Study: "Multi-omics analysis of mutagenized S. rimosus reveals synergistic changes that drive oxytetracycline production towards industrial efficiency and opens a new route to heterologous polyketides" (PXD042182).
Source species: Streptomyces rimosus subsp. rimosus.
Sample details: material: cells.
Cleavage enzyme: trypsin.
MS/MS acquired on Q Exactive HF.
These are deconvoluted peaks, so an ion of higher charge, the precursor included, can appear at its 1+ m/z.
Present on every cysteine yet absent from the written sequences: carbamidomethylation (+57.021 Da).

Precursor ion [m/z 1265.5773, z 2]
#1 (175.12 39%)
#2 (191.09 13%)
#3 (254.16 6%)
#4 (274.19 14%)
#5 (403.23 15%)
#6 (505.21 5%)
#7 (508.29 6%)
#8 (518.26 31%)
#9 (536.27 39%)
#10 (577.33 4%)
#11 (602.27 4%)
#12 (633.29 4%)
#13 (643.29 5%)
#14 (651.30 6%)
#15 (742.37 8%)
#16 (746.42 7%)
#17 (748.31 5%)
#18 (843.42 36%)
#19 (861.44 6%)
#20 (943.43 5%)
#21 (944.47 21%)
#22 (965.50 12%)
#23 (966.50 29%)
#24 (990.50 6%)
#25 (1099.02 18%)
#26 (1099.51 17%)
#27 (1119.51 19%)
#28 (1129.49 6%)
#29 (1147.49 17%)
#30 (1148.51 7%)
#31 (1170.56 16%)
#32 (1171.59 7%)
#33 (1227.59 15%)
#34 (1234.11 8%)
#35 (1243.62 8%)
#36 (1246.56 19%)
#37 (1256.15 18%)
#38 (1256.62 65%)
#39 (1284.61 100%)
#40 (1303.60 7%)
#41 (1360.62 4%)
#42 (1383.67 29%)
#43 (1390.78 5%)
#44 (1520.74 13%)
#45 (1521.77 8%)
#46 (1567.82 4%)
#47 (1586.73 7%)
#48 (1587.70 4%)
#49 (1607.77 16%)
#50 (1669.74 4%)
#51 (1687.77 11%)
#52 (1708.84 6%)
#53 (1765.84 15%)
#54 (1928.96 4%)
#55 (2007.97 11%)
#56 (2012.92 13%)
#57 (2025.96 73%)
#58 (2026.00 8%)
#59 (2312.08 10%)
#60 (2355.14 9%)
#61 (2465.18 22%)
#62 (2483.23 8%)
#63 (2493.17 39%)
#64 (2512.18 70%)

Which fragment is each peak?
y1 = 175.12, y2 = 274.19, y3 = 403.23, b5 = 505.21, y4 = 518.26, b6 = 602.27, y5 = 633.29, b13-H2O++ = 643.29, b7-NH3 = 748.31, y7 = 843.42, y8 = 944.47, y21++ = 1099.02, b11-H2O = 1129.49, b11 = 1147.49, y10 = 1170.56, y11 = 1227.59, b12 = 1246.56, y12 = 1284.61, b14 = 1360.62, y13 = 1383.67, y14 = 1520.74, y15 = 1607.77, b17-H2O = 1669.74, b17 = 1687.77, y16 = 1708.84, y17 = 1765.84, y19-H2O = 2007.97, b20 = 2012.92, y19 = 2025.96, y22 = 2312.08

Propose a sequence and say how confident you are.
FADGNPYGTSHVGGPETPLDDEVR
Estimated confidence: very strong
Not ruled out: n/a

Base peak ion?
The m/z 1284.61 peak is y12, meaning the last 12 residues (GGPETPLDDEVR), charge 1+.

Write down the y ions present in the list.
y1, y2, y3, y4, y5, y7, y8, y10, y11, y12, y13, y14, y15, y16, y17, y19, y21 and y22.

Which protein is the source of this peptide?
NAD(P)H dehydrogenase (Quinone) (SRIMR7_17385, A0ABY3Z0U8), residues 172 to 195.